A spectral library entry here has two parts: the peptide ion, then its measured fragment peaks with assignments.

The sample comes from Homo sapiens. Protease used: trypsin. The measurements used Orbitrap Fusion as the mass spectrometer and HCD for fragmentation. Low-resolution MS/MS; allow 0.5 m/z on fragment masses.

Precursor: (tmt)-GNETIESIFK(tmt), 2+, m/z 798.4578
productMz = 230.22 height = 10000
productMz = 376.34 height = 5853 ion = y1
productMz = 248.23 height = 4656
productMz = 1439.87 height = 4601
productMz = 1441.91 height = 2590
productMz = 1438.95 height = 2504
productMz = 523.37 height = 2463 ion = y2
productMz = 790.12 height = 2234
productMz = 874.47 height = 2165
productMz = 723.55 height = 2122 ion = y4
productMz = 745.52 height = 2113
productMz = 631.42 height = 2083 ion = b4
productMz = 175.14 height = 2031
productMz = 1442.88 height = 1939
productMz = 960.62 height = 1920 ion = b7
productMz = 766.91 height = 1866
productMz = 961.58 height = 1771
productMz = 377.34 height = 1728 ion = y1 iso1
productMz = 359.20 height = 1690
productMz = 402.28 height = 1663
productMz = 524.45 height = 1654
productMz = 1440.93 height = 1558
productMz = 873.51 height = 1523 ion = b6
productMz = 304.18 height = 1486
productMz = 1074.62 height = 1481
productMz = 853.54 height = 1418
productMz = 231.20 height = 1405
productMz = 530.34 height = 1402 ion = b3
productMz = 724.58 height = 1392
productMz = 343.26 height = 1301
productMz = 331.21 height = 1292
productMz = 744.46 height = 1272 ion = b5
productMz = 716.45 height = 1255 ion = a5
productMz = 632.38 height = 1242
productMz = 473.35 height = 1236
productMz = 959.59 height = 1232
productMz = 776.66 height = 1186
productMz = 738.56 height = 1182
productMz = 489.36 height = 1166
productMz = 502.31 height = 1153 ion = a3
productMz = 589.52 height = 1151
productMz = 715.52 height = 1143
productMz = 173.11 height = 1123
productMz = 1221.73 height = 1116
productMz = 747.37 height = 1106
productMz = 801.53 height = 1105
productMz = 401.27 height = 1104 ion = b2
productMz = 136.16 height = 1085
productMz = 457.31 height = 1061
productMz = 686.37 height = 1060
productMz = 287.23 height = 1045 ion = b1
productMz = 1367.84 height = 1042
productMz = 701.54 height = 1038
productMz = 696.49 height = 1034
productMz = 430.34 height = 1024
productMz = 758.97 height = 1008
productMz = 687.60 height = 999
productMz = 717.47 height = 992
productMz = 505.36 height = 989 ion = y2-H2O
productMz = 516.42 height = 981
productMz = 695.62 height = 977
productMz = 826.47 height = 958
productMz = 802.47 height = 951
productMz = 933.81 height = 933
Conf.: 99%

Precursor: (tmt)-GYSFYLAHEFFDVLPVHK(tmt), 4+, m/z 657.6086
productMz = 854.09 height = 10000 ion = b12 2+
productMz = 376.32 height = 7817 ion = y1
productMz = 513.43 height = 7451 ion = y2
productMz = 709.45 height = 6216 ion = y4
productMz = 257.16 height = 6123 ion = y2 2+
productMz = 1031.57 height = 3999 ion = b7
productMz = 847.45 height = 3540 ion = b5
productMz = 649.58 height = 3457 ion = b9 2+
productMz = 684.44 height = 3347 ion = b4
productMz = 960.60 height = 2993
productMz = 230.17 height = 2729
productMz = 710.50 height = 2583 ion = y4 iso1
productMz = 854.91 height = 2487
productMz = 1032.62 height = 2290 ion = b7 iso1
productMz = 722.87 height = 2181 ion = b10 2+
productMz = 355.27 height = 2046 ion = y4 2+
productMz = 889.75 height = 1909
productMz = 612.44 height = 1681 ion = y3
productMz = 514.41 height = 1680 ion = y2 iso1
productMz = 961.53 height = 1437
productMz = 377.25 height = 1395 ion = y1 iso1
productMz = 537.26 height = 1282 ion = b3
productMz = 747.35 height = 1252
productMz = 848.46 height = 1252 ion = b5 iso1
productMz = 584.69 height = 1229
productMz = 796.58 height = 1221 ion = b11 2+
productMz = 457.04 height = 1130
productMz = 685.37 height = 1124 ion = b4 iso1
productMz = 730.59 height = 1105 ion = y10 2+
productMz = 169.14 height = 1075
productMz = 306.65 height = 1042
productMz = 579.83 height = 1023
productMz = 248.26 height = 997
productMz = 635.63 height = 992
productMz = 903.50 height = 907 ion = b13 2+
productMz = 1033.61 height = 904
productMz = 676.51 height = 884
productMz = 613.56 height = 872 ion = y3 iso1
productMz = 732.42 height = 861
productMz = 562.61 height = 860
productMz = 498.43 height = 841
productMz = 502.44 height = 826
productMz = 611.60 height = 822
productMz = 249.23 height = 787
productMz = 338.21 height = 766
productMz = 638.52 height = 761
productMz = 844.71 height = 761
productMz = 531.45 height = 760
productMz = 775.11 height = 760
productMz = 505.46 height = 755
productMz = 860.60 height = 744
productMz = 622.35 height = 735
productMz = 538.10 height = 726
productMz = 197.06 height = 712
productMz = 585.62 height = 709
productMz = 677.38 height = 707
productMz = 740.92 height = 694
productMz = 648.46 height = 689
productMz = 609.48 height = 688
productMz = 723.83 height = 685
productMz = 822.65 height = 684 ion = y5
productMz = 433.26 height = 675
productMz = 548.33 height = 673
productMz = 416.21 height = 656
Conf.: 99%

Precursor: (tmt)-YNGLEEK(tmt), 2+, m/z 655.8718
productMz = 230.20 height = 10000
productMz = 1153.70 height = 7221
productMz = 1155.69 height = 4918
productMz = 1156.71 height = 4753
productMz = 1152.67 height = 4510
productMz = 376.33 height = 3828 ion = y1
productMz = 918.56 height = 3136 ion = y6
productMz = 1154.70 height = 3098
productMz = 1081.64 height = 2323
productMz = 647.43 height = 2305
productMz = 505.36 height = 2239 ion = y2
productMz = 806.51 height = 2209 ion = b5
productMz = 393.27 height = 1999 ion = b1
productMz = 634.42 height = 1952 ion = y3
productMz = 804.51 height = 1869 ion = y5
productMz = 638.45 height = 1653
productMz = 136.10 height = 1614 ion = Imm-Y
productMz = 935.57 height = 1549 ion = b6
productMz = 953.51 height = 1510
productMz = 623.94 height = 1483
productMz = 507.34 height = 1419 ion = b2
productMz = 677.47 height = 1384 ion = b4
productMz = 564.31 height = 1313 ion = b3
productMz = 562.42 height = 1298
productMz = 175.17 height = 1246
productMz = 1138.67 height = 1243
productMz = 365.29 height = 1224 ion = a1
productMz = 1135.62 height = 1162
productMz = 646.80 height = 1038 ion = p-H2O 2+
productMz = 606.45 height = 1031
productMz = 649.43 height = 1005 ion = a4
productMz = 592.41 height = 990
productMz = 248.19 height = 972
productMz = 1136.66 height = 921
productMz = 377.25 height = 849 ion = y1 iso1
productMz = 358.51 height = 846
productMz = 285.20 height = 840
productMz = 173.18 height = 819
productMz = 176.14 height = 805
productMz = 766.47 height = 793
productMz = 747.55 height = 743 ion = y4
productMz = 188.20 height = 712
productMz = 272.17 height = 688
productMz = 614.38 height = 687
productMz = 749.34 height = 667
productMz = 330.24 height = 665
productMz = 1157.66 height = 654
productMz = 349.63 height = 647
productMz = 276.33 height = 613
productMz = 602.48 height = 583
productMz = 1139.68 height = 583
productMz = 895.46 height = 576
productMz = 616.47 height = 562 ion = y3-H2O
productMz = 992.65 height = 562
productMz = 501.34 height = 558
productMz = 231.19 height = 547
productMz = 1137.73 height = 535
productMz = 468.22 height = 530
productMz = 331.28 height = 521
productMz = 901.57 height = 508 ion = y6-NH3
productMz = 907.55 height = 498 ion = a6
productMz = 541.45 height = 492
productMz = 632.57 height = 484
productMz = 936.52 height = 482 ion = b6 iso1
Conf.: 99%

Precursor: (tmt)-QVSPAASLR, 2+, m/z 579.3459
productMz = 376.37 height = 10000
productMz = 1000.62 height = 9504
productMz = 230.23 height = 7809
productMz = 1002.61 height = 7347
productMz = 358.26 height = 7321 ion = b1
productMz = 1003.63 height = 6779
productMz = 175.16 height = 6644 ion = y1
productMz = 999.67 height = 5635
productMz = 489.42 height = 5269
productMz = 800.54 height = 5130 ion = y8
productMz = 544.42 height = 4579 ion = b3
productMz = 1001.61 height = 4331
productMz = 701.47 height = 4087 ion = y7
productMz = 712.46 height = 4045 ion = b5
productMz = 870.58 height = 3791 ion = b7
productMz = 618.44 height = 3640
productMz = 602.38 height = 3591
productMz = 570.58 height = 3532 ion = p-H2O 2+
productMz = 457.37 height = 3272 ion = b2
productMz = 783.56 height = 3194 ion = b6
productMz = 731.42 height = 3059
productMz = 928.57 height = 3024
productMz = 614.44 height = 3009 ion = y6
productMz = 788.44 height = 2939
productMz = 473.33 height = 2891
productMz = 330.33 height = 2607 ion = a1
productMz = 248.21 height = 2456
productMz = 983.59 height = 1946 ion = b8
productMz = 902.50 height = 1874
productMz = 356.89 height = 1820
productMz = 490.40 height = 1811
productMz = 377.26 height = 1723
productMz = 852.55 height = 1656 ion = b7-H2O
productMz = 173.17 height = 1615
productMz = 429.34 height = 1580 ion = a2 or y4-NH3
productMz = 486.49 height = 1515
productMz = 344.28 height = 1488
productMz = 526.37 height = 1479 ion = b3-H2O
productMz = 684.47 height = 1409 ion = y7-NH3 or a5
productMz = 110.16 height = 1407
productMz = 547.38 height = 1382
productMz = 271.20 height = 1377 ion = y2-NH3
productMz = 158.12 height = 1314 ion = y1-NH3
productMz = 597.36 height = 1278 ion = y6-NH3
productMz = 600.47 height = 1245
productMz = 558.34 height = 1170
productMz = 703.45 height = 1161
productMz = 747.53 height = 1153
productMz = 312.30 height = 1151
productMz = 564.45 height = 1113
productMz = 982.59 height = 1110
productMz = 713.41 height = 1108 ion = b5 iso1
productMz = 359.22 height = 1071 ion = b1 iso1
productMz = 601.42 height = 1042
productMz = 985.64 height = 1040
productMz = 603.35 height = 1030
productMz = 789.60 height = 1028
productMz = 732.40 height = 1011
productMz = 574.47 height = 1002
productMz = 619.42 height = 975
productMz = 176.17 height = 946
productMz = 801.47 height = 934 ion = y8 iso1
productMz = 367.27 height = 930
productMz = 247.20 height = 915
Conf.: 99%